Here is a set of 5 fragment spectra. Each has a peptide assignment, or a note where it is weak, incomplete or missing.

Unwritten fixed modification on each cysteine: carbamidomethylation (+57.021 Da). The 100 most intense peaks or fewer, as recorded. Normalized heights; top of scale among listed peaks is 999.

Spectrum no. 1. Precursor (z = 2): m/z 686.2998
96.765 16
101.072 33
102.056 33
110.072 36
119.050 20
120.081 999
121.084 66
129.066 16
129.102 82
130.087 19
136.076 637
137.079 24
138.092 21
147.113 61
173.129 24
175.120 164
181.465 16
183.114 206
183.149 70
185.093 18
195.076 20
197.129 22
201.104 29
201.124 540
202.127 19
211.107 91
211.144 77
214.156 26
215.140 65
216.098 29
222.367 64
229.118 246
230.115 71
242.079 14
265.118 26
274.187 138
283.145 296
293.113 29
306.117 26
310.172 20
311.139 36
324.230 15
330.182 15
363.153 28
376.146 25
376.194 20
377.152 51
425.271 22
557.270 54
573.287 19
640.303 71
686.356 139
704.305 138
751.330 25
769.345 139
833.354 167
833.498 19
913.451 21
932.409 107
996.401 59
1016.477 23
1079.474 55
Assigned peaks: 175.120 [y1 +R], 274.187 [y2 +V], 557.270 [y5 +N(-17.03)GE], 704.305 [y6 +M(+15.99)], 833.354 [y7 +E], 996.401 [y8 +Y], 229.118 [b2 +EV], 376.194 [b3 +F], 640.303 [y6-64], 769.345 [y7-64], 932.409 [y8-64], 211.107 [b2-18], 751.330 [b6-64], 102.056 [a1], 201.124 [a2], 265.118 [internal YE-28], 283.145 [internal FY-28], 293.113 [internal YE], 311.139 [internal FY], 120.081 [F immonium], 136.076 [Y immonium], 121.084 [F immonium+i], 137.079 [Y immonium+i], 202.127 [a2+i]
Candidates: {"EVFYEM(+15.99)N(-17.03)GEVR": "likely"}

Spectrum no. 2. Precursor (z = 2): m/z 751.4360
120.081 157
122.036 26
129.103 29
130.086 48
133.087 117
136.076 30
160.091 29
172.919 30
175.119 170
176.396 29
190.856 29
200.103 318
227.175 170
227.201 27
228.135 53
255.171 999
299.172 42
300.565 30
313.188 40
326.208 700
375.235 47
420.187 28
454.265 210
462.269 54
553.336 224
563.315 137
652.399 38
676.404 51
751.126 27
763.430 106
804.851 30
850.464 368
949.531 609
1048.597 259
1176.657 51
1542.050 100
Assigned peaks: 175.119 [y1 +R], 375.235 [y3 +SL], 462.269 [y4 +S], 563.315 [y5 +T], 676.404 [y6 +I], 763.430 [y7 +S], 850.464 [y8 +S], 949.531 [y9 +V], 1048.597 [y10 +V], 1176.657 [y11 +Q], 255.171 [b2 +(+27.99)-LI], 326.208 [b3 +A], 454.265 [b4 +Q], 553.336 [b5 +V], 652.399 [b6 +V], 227.175 [a2], 200.103 [internal AQ], 228.135 [internal QV], 299.172 [internal AQV], 313.188 [internal IAQ]
Candidates: {"(+27.99)-LIAQVVSSITSSLR": "very likely"}
Modified residues: formylation on the N-terminus; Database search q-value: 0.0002

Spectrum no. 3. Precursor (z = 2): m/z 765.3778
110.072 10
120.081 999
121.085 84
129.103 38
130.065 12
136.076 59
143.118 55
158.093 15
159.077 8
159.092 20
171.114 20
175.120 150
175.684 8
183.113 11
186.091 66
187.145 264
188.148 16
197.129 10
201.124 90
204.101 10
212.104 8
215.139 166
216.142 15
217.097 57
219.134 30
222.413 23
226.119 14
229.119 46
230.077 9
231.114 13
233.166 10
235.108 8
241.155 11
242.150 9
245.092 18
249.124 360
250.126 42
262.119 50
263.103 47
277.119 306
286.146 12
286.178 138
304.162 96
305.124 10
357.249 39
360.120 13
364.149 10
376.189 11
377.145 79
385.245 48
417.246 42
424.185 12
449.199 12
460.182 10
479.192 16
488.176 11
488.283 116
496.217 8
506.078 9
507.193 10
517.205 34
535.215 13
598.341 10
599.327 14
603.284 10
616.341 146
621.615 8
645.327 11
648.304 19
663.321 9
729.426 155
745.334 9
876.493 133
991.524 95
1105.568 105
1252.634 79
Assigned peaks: 175.120 [y1 +R], 304.162 [y2 +E], 417.246 [y3 +I], 488.283 [y4 +A], 616.341 [y5 +Q], 729.426 [y6 +L], 876.493 [y7 +F], 991.524 [y8 +D], 1105.568 [y9 +N], 1252.634 [y10 +F], 277.119 [b2 +FE], 424.185 [b3 +F], 158.093 [y1-17], 249.124 [a2], 230.077 [internal ND], 235.108 [internal DF-28], 242.150 [internal LQ], 262.119 [internal FN], 263.103 [internal DF], 376.189 [internal DFL], 377.145 [internal FND], 120.081 [F immonium], 121.085 [F immonium+i], 250.126 [a2+i]
Candidates: {"FEFNDFLQAIER picked at isotope +1": "near certain"}
Modified residues: none; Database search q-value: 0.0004

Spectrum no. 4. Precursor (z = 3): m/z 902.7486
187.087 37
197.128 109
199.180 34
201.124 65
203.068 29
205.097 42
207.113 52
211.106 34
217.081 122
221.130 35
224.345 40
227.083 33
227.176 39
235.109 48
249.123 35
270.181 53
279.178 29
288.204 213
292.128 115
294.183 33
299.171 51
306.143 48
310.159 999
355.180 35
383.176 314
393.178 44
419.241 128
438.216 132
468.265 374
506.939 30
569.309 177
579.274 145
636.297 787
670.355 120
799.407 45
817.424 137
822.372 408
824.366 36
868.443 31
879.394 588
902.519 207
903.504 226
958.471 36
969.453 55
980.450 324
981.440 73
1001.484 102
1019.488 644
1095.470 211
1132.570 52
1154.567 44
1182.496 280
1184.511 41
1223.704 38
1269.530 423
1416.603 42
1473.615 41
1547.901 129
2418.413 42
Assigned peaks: 288.204 [y2 +IR], 419.241 [y3 +M], 579.274 [y4 +C], 636.297 [y5 +G], 822.372 [y6 +W], 879.394 [y7 +G], 980.450 [y8 +T], 1095.470 [y9 +D], 1182.496 [y10 +S], 1269.530 [y11 +S], 1416.603 [y12 +F], 1473.615 [y13 +G], 468.265 [b2 +IK(+226.08)], 569.309 [b3 +T], 670.355 [b4 +T], 817.424 [b5 +F], 1019.488 [b7 +SD], 1132.570 [b8 +L], 799.407 [b5-18], 1001.484 [b7-18], 203.068 [internal SD], 205.097 [internal GF], 207.113 [internal FS-28], 217.081 [internal DT], 221.130 [internal TF-28], 235.109 [internal FS], 249.123 [internal TF], 292.128 [internal GFS], 306.143 [internal TGF], 393.178 [internal TGFS]
Candidates: {"IK(+226.08)TTFSDLTGFSSDTGWGCMIR": "very likely"}
Modified residues: biotinylation on K2; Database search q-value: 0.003

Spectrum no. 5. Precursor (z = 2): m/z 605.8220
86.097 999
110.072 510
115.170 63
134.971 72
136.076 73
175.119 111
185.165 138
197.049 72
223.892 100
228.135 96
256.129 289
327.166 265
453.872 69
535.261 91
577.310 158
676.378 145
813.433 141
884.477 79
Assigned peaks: 175.119 [y1 +R], 577.310 [y5], 676.378 [y6 +V], 813.433 [y7 +H], 884.477 [y8 +A], 256.129 [b2 +(+27.99)-NL], 327.166 [b3 +A], 535.261 [b5 +AH], 228.135 [a2], 86.097 [L/I immonium], 110.072 [H immonium]
Candidates: {"(+27.99)-NLAAHVSPAFR": "very likely"}
Modified residues: formylation on the N-terminus; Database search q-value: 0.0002

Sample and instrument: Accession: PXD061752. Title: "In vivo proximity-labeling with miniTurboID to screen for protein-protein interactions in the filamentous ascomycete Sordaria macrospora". Species sampled: Sordaria macrospora. Digested with trypsin. Tandem mass spectra were obtained on Q Exactive HF. Note that fragments of known charge are reported as if singly charged.